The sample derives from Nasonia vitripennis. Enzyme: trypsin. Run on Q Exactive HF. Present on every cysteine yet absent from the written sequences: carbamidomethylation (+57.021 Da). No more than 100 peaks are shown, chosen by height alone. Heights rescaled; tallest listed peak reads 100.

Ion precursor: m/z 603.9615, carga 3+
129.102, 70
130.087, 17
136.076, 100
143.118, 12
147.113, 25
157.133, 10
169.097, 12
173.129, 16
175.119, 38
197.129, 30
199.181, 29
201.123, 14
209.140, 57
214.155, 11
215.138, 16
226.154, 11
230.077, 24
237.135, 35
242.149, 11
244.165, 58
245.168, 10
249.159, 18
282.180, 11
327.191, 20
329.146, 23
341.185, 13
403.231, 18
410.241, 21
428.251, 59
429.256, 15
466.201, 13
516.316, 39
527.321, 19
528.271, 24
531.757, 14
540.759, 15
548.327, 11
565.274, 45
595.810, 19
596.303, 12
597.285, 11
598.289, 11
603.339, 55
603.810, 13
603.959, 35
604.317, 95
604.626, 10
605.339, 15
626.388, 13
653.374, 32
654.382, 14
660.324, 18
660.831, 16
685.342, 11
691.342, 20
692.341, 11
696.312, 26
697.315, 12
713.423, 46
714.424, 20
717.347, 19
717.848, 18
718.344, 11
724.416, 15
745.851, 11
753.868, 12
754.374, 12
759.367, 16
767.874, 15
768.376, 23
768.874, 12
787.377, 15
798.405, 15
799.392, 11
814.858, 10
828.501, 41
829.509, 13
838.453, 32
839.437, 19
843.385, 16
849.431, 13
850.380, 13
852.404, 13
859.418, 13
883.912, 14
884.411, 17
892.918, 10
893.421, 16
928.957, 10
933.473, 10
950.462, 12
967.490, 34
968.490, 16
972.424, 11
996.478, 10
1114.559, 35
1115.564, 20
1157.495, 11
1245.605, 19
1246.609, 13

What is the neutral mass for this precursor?
A neutral mass of 1808.863 Da follows from (m/z − 1.00728) × 3.

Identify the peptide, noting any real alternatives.
1. HVDNVMFENAHLVER (99%)

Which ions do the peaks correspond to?
175.119 [y1+], 209.140 [a2+], 237.135 [b2+], 327.191 [y5++], 329.146 [int. VDN], 403.231 [y3+], 466.201 [b4+], 516.316 [y4+], 565.274 [b5+], 598.289 [precursor-NH3+++], 603.959 [precursor+++], 653.374 [y5+], 654.382 [y5+ isotope], 696.312 [b6+], 697.315 [b6+ isotope], 724.416 [y6+], 753.868 [b13++], 754.374 [b13++ isotope], 787.377 [y13++], 838.453 [y7+], 843.385 [b7+], 950.462 [y8-NH3+], 967.490 [y8+], 968.490 [y8+ isotope], 972.424 [b8+], 1114.559 [y9+], 1115.564 [y9+ isotope], 1157.495 [b10+], 1245.605 [y10+], 1246.609 [y10+ isotope]

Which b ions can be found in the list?
b2, b4, b5, b6, b7, b8, b10 and b13.